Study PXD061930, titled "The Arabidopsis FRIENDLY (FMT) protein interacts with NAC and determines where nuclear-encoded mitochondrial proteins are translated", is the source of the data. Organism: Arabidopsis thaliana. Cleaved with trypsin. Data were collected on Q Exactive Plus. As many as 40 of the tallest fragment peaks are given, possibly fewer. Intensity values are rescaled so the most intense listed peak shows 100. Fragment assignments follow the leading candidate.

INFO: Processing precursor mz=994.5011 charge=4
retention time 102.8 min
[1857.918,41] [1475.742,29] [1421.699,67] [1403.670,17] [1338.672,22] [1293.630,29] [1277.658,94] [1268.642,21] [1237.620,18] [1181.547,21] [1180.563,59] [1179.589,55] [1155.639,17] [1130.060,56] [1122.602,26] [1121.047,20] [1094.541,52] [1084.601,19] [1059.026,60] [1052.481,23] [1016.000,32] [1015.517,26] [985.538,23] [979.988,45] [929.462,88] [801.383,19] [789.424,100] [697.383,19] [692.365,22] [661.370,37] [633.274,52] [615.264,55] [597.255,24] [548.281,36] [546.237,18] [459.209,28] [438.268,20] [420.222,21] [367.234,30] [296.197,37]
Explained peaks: 296.197: int. PVV | 367.234: int. PVVA | 420.222: int. PPPQ | 438.268: int. IQPV | 459.209: b4 | 546.237: b5 | 548.281: int. PPPQQ | 615.264: b6-H2O | 633.274: b6 | 661.370: int. PPPQQI | 789.424: y8-NH3 | 929.462: y19(2+) | 979.988: y20(2+) | 1015.517: y21(2+) | 1052.481: b10 | 1059.026: y22(2+) | 1094.541: y23(2+) | 1121.047: y24-H2O(2+) | 1122.602: y12 | 1130.060: y24(2+) | 1179.589: y25(2+) | 1180.563: b11 | 1237.620: y13 | 1268.642: y27-H2O(2+) | 1277.658: y27(2+) | 1293.630: b12 | 1338.672: y14 | 1403.670: b13-H2O | 1421.699: b13 | 1475.742: y15 | 1857.918: y19
Peptide: LTDESSPPPQQIQPVVAASATPEGVHTN(+0.98)GSATSSSLAITK (confidence 0.90)
Mass error: -0.1 ppm; Intensity explained: 87%; Measured neutral mass: 3973.975 Da